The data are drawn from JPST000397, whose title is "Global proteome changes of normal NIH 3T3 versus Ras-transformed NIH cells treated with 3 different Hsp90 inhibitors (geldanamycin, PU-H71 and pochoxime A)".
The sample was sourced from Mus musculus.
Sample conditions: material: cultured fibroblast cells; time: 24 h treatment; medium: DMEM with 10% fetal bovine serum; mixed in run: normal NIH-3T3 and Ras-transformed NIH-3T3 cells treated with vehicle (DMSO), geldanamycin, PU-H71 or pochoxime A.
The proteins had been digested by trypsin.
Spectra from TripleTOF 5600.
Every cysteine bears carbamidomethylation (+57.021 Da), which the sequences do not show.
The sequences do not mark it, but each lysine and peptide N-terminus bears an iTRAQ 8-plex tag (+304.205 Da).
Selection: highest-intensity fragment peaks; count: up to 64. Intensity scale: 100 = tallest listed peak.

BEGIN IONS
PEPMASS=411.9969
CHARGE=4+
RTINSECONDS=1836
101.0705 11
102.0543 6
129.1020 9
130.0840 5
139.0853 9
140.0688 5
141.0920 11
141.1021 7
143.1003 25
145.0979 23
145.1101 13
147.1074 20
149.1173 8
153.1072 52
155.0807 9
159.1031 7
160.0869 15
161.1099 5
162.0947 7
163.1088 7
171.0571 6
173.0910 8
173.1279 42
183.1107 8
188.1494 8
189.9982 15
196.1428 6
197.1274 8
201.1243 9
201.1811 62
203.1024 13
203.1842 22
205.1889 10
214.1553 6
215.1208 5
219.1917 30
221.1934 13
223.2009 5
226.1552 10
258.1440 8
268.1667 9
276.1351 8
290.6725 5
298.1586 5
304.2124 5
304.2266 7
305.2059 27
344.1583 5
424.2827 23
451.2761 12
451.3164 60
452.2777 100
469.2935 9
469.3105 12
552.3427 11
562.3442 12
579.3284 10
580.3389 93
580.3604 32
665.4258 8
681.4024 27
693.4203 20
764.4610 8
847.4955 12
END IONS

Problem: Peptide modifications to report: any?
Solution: None.

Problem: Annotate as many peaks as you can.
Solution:
* 451.3164 = y1
* 580.3604 = y2
* 681.4024 = y3
* 452.2777 = b1
* 580.3389 = b2
* 693.4203 = b3
* 764.4610 = b4
* 562.3442 = y2-H2O
* 847.4955 = b5-H2O
* 424.2827 = a1
* 552.3427 = a2
* 665.4258 = a3
* 101.0705 = Q immonium
* 102.0543 = E immonium

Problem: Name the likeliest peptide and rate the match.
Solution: FQIATVTEK, probability 99%

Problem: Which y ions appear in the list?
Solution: y1, y2 and y3.

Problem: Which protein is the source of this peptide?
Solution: Proteasome subunit beta type-4 (Psmb4, P99026), residues 232 to 240.